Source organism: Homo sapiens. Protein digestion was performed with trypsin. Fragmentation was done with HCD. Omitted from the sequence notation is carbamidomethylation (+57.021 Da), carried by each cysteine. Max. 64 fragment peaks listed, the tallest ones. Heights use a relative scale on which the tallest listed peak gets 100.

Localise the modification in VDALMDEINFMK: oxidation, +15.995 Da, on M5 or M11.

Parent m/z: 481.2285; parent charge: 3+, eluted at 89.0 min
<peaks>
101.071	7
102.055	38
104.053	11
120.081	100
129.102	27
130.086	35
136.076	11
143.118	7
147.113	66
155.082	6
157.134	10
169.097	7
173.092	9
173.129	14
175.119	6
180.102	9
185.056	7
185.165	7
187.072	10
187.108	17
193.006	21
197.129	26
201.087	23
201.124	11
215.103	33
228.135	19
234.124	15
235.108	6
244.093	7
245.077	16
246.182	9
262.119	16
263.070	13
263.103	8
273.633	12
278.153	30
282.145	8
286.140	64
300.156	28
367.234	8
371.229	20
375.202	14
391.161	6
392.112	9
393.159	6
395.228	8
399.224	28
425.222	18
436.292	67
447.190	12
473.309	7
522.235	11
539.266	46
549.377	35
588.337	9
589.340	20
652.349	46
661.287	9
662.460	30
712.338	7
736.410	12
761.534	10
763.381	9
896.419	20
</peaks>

Modification site M5, peptide VDALM[Oxidation]DEINFMK. y2 at 278.153, y4 at 539.266 and y5 at 652.349: consistent with M5, not with M11.

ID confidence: firm
Annotation:
- 102.055: Imm-E
- 104.053: Imm-M
- 120.081: Imm-F
- 129.102: y1-H2O
- 130.086: y1-NH3
- 147.113: y1
- 187.072: internal DA
- 187.108: a2
- 215.103: b2
- 228.135: internal IN
- 234.124: internal NF-CO
- 245.077: internal DE
- 262.119: internal NF
- 263.070: internal M[Oxidation]D
- 278.153: y2
- 286.140: b3
- 300.156: internal DAL
- 371.229: a4
- 375.202: internal INF
- 392.112: internal M[Oxidation]DE
- 393.159: internal NFM
- 399.224: b4
- 425.222: y3
- 447.190: internal DALM[Oxidation]
- 522.235: y8 2+
- 539.266: y4
- 652.349: y5
- 661.287: b6
- 763.381: y6-H2O
- 896.419: y7